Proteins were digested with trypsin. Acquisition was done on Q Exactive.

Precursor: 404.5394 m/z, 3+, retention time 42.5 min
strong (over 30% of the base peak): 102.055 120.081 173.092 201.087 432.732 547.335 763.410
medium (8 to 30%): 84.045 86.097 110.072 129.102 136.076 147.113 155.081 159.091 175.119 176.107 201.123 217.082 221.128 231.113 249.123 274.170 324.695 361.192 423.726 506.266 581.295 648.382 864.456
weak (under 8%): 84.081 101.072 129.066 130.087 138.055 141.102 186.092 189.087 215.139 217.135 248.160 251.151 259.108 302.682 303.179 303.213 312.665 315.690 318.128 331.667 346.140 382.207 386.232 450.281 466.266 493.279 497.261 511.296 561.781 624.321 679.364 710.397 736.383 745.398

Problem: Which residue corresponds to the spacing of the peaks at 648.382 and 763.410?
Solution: For a gap of 115.028, the match is aspartate (D), with residue mass 115.027.

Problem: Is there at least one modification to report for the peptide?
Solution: The answer is no.

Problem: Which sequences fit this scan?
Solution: AEFTDTPFKR
Assignment confidence: 0.99

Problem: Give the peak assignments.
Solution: 175.119 [y1], 303.213 [y2], 450.281 [y3], 547.335 [y4], 274.170 [y4++], 648.382 [y5], 324.695 [y5++], 763.410 [y6], 382.207 [y6++], 864.456 [y7], 432.732 [y7++], 506.266 [y8++], 201.087 [b2], 315.690 [y5-H2O++], 745.398 [y6-H2O], 423.726 [y7-H2O++], 497.261 [y8-H2O++], 561.781 [y9-H2O++], 173.092 [a2], 189.087 [int(TD-CO)], 217.082 [int(TD)], 221.128 [int(FT-CO)], 231.113 [int(FT-H2O)], 249.123 [int(FT)], 318.128 [int(TDT)], 84.045 [imm E-H2O], 84.081 [imm K-NH3], 102.055 [imm E], 120.081 [imm F]